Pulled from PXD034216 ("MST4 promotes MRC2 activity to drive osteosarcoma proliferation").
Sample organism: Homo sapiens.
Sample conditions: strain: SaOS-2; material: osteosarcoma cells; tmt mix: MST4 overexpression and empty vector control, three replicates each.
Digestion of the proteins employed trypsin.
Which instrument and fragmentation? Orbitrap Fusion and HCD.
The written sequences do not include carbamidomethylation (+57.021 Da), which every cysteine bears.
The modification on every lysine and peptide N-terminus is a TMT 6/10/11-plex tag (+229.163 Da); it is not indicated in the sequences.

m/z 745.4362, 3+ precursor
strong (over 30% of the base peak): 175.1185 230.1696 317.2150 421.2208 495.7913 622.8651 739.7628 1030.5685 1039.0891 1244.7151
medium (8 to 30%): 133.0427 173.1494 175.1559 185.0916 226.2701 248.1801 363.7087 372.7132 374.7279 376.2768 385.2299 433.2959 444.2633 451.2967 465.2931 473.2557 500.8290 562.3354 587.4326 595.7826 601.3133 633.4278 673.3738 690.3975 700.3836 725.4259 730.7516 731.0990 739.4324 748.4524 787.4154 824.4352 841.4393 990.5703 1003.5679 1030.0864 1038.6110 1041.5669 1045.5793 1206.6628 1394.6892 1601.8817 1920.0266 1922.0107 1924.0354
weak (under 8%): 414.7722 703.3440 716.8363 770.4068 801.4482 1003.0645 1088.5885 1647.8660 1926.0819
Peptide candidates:
* KGPSTVTDLEDTKR 0.99
Calculated mass: 2233.2886 Da
Precursor mass error: -0.8 ppm
Backbone bonds with an ion: 8 of 13
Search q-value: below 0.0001
Protein's organism: Homo sapiens
Assigned peaks:
* 175.1185 = y1
* 633.4278 = y3
* 317.2150 = y3²⁺
* 748.4524 = y4
* 374.7279 = y4²⁺
* 990.5703 = y6
* 495.7913 = y6²⁺
* 1206.6628 = y8
* 1647.8660 = y13
* 824.4352 = y13²⁺
* 587.4326 = b1
* 414.7722 = b4²⁺
* 465.2931 = b5²⁺
* 1244.7151 = b8
* 622.8651 = b8²⁺
* 1601.8817 = b11
* 801.4482 = b11²⁺
* 1088.5885 = y7-NH3
* 787.4154 = y12-NH3²⁺
* 739.4324 = prec-H2O³⁺
* 739.7628 = prec-NH3³⁺
* 230.1696 = whole tag